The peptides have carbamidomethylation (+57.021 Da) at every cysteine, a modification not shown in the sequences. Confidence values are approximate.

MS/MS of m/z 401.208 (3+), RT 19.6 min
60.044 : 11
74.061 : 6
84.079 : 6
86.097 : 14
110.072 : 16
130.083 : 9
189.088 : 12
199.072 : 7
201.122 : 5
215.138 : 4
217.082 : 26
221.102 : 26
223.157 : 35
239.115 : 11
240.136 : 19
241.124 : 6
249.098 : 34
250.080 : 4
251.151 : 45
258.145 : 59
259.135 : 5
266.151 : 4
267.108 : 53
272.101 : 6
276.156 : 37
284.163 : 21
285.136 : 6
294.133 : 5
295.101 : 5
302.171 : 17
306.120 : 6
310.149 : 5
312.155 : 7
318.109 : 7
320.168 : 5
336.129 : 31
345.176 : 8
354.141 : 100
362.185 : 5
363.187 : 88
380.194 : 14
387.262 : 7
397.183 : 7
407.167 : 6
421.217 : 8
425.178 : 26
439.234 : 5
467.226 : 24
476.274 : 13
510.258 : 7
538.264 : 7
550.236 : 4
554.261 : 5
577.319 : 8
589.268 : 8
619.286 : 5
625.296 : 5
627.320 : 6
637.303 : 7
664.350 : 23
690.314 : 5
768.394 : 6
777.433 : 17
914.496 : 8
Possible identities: {"ASEHLSTLSEK": 0.99}
Modifications: none; Matched intensity: 57%; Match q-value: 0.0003; Protein match: Apolipoprotein A-I (APOA1, A0ABI7YH13); Taxon: Felis catus; Precursor neutral mass: 1200.602 Da
Labelled peaks: 60.044 -> immonium S, 74.061 -> y1++, 86.097 -> immonium L/I, 110.072 -> immonium H, 258.145 -> y2-H2O, 276.156 -> y2, 284.163 -> internal LST-H2O, 302.171 -> internal LST, 336.129 -> internal SEH-H2O, 345.176 -> y3-H2O, 354.141 -> internal SEH, 362.185 -> internal EHL-H2O, 363.187 -> y3, 380.194 -> internal EHL, 397.183 -> a4, 407.167 -> b4-H2O, 425.178 -> b4, 439.234 -> internal HLST, 467.226 -> internal SEHL, 476.274 -> y4, 538.264 -> b5, 577.319 -> y5, 625.296 -> b6, 664.350 -> y6, 777.433 -> y7, 914.496 -> y8

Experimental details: Experimental condition: extract: tryptic peptide digest. Proteolysis: trypsin. Instrument | timsTOF HT.